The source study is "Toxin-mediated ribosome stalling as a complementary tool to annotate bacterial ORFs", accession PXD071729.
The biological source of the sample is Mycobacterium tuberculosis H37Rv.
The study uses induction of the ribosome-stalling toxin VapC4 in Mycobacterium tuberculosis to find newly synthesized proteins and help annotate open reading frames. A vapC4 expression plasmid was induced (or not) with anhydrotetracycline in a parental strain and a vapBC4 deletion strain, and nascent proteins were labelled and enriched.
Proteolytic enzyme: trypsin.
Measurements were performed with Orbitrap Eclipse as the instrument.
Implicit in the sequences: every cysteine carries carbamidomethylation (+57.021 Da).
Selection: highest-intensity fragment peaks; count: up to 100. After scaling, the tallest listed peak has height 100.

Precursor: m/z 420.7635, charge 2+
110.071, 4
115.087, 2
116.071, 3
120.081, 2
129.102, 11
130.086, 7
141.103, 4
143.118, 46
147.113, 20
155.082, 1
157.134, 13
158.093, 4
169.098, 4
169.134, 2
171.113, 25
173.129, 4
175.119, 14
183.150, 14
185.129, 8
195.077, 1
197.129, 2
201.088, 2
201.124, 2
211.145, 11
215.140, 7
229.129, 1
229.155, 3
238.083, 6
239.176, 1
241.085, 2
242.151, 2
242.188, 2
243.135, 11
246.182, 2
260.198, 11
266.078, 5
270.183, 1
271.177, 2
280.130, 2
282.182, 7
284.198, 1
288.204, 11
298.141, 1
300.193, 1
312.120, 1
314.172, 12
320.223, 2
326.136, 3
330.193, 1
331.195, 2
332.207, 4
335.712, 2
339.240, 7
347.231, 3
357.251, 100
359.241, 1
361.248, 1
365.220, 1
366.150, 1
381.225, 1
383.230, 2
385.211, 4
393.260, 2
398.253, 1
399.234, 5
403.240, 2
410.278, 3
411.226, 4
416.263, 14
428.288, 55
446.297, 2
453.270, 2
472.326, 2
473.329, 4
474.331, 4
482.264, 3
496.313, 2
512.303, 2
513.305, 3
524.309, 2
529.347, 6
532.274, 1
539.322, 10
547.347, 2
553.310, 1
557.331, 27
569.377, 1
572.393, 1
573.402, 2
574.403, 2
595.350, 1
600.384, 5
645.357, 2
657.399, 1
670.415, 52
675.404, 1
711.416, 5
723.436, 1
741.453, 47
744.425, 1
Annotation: y1 +K = 147.113; y2 +L = 260.198; y3 +P = 357.251; y4 +A = 428.288; y5 +E = 557.331; y6 +L = 670.415; y6 2+ = 335.712; y7 +A = 741.453; b2 +VA = 171.113; b3 +L = 284.198; y1-H2O = 129.102; y1-NH3 = 130.086; y2-H2O = 242.188; y3-H2O = 339.240; y4-H2O = 410.278; y5-H2O = 539.322; y7-H2O = 723.436; a2 = 143.118; int AP-CO = 141.103; int AL-CO = 157.134; int AP = 169.098; int PL-CO = 183.150; int AL = 185.129; int EA = 201.088; int PL = 211.145; int LE-CO = 215.140; int LE = 243.135; int EAP-H2O = 280.130; int APL = 282.182; int EAP = 298.141; int ALE = 314.172; int ALEA = 385.211; int LEAP = 411.226
Potential peptides:
* VALEAPLK (very high, 99%)
Theoretical neutral mass: 839.5117 Da | Precursor mass error: +0.9 ppm | Matched intensity: 74% | Cleavages seen: 7 of 7 | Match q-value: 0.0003 | Organism: Mycobacterium tuberculosis | Observed mass: 839.512 Da | Order not shown by the fragments: none
Further peaks fit a co-eluting peptide: AKLEAAGATVTVK (3+), giving y2 = 246.182; y3 = 347.231; y4 = 446.297; b5 = 513.305; y5 = 547.347; y7 = 675.404